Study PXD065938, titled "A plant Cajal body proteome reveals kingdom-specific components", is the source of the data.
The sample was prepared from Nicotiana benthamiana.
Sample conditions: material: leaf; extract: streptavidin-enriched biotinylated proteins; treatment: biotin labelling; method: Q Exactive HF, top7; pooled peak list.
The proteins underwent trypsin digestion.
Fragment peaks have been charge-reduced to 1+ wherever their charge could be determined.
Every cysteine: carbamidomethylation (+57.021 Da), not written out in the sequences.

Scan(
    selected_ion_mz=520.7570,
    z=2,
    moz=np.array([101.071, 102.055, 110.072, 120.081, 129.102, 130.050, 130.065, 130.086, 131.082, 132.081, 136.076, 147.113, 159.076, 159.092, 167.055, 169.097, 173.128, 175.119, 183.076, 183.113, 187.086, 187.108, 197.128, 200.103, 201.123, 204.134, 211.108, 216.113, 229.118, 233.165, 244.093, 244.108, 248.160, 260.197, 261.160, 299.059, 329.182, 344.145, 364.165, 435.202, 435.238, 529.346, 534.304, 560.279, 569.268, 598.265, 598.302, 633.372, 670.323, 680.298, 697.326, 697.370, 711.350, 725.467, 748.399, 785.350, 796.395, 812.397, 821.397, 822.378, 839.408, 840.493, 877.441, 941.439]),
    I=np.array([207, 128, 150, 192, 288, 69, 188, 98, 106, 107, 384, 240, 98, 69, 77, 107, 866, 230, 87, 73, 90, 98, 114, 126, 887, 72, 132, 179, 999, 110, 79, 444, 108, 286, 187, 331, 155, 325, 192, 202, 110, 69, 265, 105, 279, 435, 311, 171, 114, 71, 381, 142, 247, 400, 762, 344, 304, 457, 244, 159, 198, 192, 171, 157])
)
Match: VEDVYLM[+15.9949]R (prob. 0.99)
Error: -1.3 ppm | Explained intensity: 38% | Bonds covered: 6 of 7 | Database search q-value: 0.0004 | Precursor neutral mass: 1039.499 Da | Stretches of unproven order: L6-M7
Identified fragments: 175.119 [y1] | 435.238 [y3] | 598.302 [y4] | 697.370 [y5] | 812.397 [y6] | 941.439 [y7] | 229.118 [b2] | 344.145 [b3] | 534.304 [y4-CH4SO] | 633.372 [y5-CH4SO] | 748.399 [y6-CH4SO] | 877.441 [y7-CH4SO] | 211.108 [b2-H2O] | 201.123 [a2] | 102.055 [E immonium] | 136.076 [Y immonium]